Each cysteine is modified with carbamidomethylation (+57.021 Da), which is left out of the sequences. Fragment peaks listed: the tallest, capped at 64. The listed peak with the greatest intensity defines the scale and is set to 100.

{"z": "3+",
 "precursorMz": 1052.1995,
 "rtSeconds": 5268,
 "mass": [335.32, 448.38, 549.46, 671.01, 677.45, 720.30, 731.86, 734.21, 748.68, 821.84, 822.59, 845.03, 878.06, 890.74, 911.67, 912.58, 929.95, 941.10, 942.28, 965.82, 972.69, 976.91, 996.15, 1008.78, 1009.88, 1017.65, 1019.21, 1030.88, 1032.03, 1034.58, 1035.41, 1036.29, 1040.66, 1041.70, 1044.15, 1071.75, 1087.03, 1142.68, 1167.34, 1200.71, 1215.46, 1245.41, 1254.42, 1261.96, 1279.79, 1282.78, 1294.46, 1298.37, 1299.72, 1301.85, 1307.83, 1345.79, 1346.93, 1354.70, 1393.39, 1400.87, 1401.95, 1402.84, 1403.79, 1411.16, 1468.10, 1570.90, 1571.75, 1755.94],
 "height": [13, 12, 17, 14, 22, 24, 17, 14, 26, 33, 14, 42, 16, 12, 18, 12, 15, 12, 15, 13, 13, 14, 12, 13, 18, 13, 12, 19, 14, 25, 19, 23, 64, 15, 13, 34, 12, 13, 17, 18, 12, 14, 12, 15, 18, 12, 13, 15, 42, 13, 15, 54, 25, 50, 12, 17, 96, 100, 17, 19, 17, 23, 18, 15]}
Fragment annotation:
y3 +STK	335.32
y4 +I	448.38
y5 +T	549.46
y6 +Q	677.45
y8 +YA	911.67
y9 +C	1071.75
y10 +A	1142.68
y19^2	1034.58
y23^2	1279.79
b9	972.69
b11 +DL	1200.71
b12 +V	1299.72
b15 +TGL	1570.90
b16^2 +A	821.84
b12-NH3	1282.78
b26-H2O^2	1401.95
y16^2 or b17^2	878.06
b13 or y12	1400.87
y8 iso1	912.58
b15 iso1	1571.75
First choice: LAINQGM(ox)EVDLVTGLAIEEACYAQTISTK
Conf.: probable
Other contenders: none close
PTMs: oxidation on M7; Calculated monoisotopic mass: 3153.5574 Da; Error: +6.1 ppm; Bond coverage: 14 of 28; Organism: Mus musculus; Observed mass: 3153.577 Da; Residues the ladder does not order: L1-G6, M7-V9, T13-L15, I17-E19, Y22-A23, S27-K29

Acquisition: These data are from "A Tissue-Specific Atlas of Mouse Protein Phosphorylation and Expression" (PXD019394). The sample was prepared from Mus musculus. Experimental condition: run type: fraction series; material: brain; extract: whole proteome, in-gel tryptic digest; fraction: 10. The digesting enzyme was trypsin. Recorded with CID fragmentation (instrument: LTQ Orbitrap). Low-resolution MS/MS; allow 0.5 m/z on fragment masses.